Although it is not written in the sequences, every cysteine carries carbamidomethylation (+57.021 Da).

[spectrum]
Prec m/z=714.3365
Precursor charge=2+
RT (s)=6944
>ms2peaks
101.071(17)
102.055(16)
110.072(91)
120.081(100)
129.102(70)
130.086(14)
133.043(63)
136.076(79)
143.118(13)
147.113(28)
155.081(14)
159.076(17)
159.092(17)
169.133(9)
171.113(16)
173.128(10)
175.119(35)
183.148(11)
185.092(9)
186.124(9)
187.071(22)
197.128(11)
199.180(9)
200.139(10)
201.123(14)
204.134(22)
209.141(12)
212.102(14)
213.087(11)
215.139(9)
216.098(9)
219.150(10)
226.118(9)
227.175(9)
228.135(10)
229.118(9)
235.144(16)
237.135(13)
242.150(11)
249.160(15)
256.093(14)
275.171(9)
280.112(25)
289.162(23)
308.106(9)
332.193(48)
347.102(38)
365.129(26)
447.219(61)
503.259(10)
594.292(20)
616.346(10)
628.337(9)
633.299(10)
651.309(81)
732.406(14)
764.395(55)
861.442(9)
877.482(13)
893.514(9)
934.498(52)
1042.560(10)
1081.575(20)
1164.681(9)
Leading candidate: GECFGLLGFN(+0.98)GAGK
Confidence in the match: 99%
Molecular formula: C63H94N16O20S
Monoisotopic mass: 1426.6551 Da
Precursor error: +2.3 ppm
Protein: Phospholipid-transporting ATPase ABCA3 (Abca3, Q8R420)
Residues: 1409-1422
Measured neutral mass: 1426.658 Da
Annotated peaks: 102.06 immonium E, 120.08 immonium F, 129.10 y1-H2O, 130.09 y1-NH3, 133.04 immonium C(cam), 143.12 internal GL-CO, 147.11 y1, 159.08 a2, 171.11 internal GL, 186.12 y2-H2O, 187.07 b2, 199.18 internal LL-CO, 204.13 y2, 227.18 internal LL, 275.17 y3, 280.11 internal CF-CO, 308.11 internal CF, 332.19 y4, 347.10 b3, 365.13 internal CFG, 447.22 y5, 594.29 y6, 651.31 y7, 764.40 y8, 877.48 y9, 934.50 y10, 1081.58 y11

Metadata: Material from Mus musculus was analysed. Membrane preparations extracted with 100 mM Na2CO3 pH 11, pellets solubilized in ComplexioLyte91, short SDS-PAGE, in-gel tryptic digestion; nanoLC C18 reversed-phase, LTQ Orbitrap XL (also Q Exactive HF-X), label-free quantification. Proteolytic enzyme: trypsin.